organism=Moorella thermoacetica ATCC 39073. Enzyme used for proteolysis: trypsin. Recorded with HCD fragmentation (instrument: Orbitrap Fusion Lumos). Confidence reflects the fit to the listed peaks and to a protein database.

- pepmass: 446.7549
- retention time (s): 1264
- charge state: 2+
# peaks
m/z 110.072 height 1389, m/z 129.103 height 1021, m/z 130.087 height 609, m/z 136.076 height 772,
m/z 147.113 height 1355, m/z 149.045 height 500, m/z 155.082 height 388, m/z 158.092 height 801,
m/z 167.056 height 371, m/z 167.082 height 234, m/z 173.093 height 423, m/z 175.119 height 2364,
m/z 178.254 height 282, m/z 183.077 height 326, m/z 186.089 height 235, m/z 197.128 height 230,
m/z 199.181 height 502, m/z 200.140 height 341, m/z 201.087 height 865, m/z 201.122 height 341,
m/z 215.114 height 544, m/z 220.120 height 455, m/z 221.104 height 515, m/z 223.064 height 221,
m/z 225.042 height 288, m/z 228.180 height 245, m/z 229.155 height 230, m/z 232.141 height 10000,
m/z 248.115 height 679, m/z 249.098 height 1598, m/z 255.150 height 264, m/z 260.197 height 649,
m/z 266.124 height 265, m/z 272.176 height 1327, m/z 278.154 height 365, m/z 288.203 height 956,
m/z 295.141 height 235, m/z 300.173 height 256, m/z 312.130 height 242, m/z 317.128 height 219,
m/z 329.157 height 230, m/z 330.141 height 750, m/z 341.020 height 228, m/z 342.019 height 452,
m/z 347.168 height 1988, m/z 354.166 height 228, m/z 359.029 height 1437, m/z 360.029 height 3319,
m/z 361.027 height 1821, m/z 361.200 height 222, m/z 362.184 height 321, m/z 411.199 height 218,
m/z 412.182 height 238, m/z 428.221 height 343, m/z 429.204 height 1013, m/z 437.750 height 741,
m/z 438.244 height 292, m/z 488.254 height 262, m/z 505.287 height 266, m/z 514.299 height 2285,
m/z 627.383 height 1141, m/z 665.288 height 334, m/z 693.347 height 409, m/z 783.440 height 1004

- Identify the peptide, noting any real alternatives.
  QHLPELR (confidence 90%)

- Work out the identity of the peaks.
  175.119 y1 +R
288.203 y2 +L
514.299 y4 +PE
627.383 y5 +L
266.124 b2 +QH
158.092 y1-NH3
248.115 b2-H2O
249.098 b2-NH3
361.200 b3-H2O
362.184 b3-NH3
437.750 precursor-H2O(2+)
438.244 precursor-NH3(2+)
110.072 imm. H

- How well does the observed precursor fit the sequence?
  A theoretical m/z of 446.7536 puts the error at +2.9 ppm.

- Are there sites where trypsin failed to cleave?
  It has none.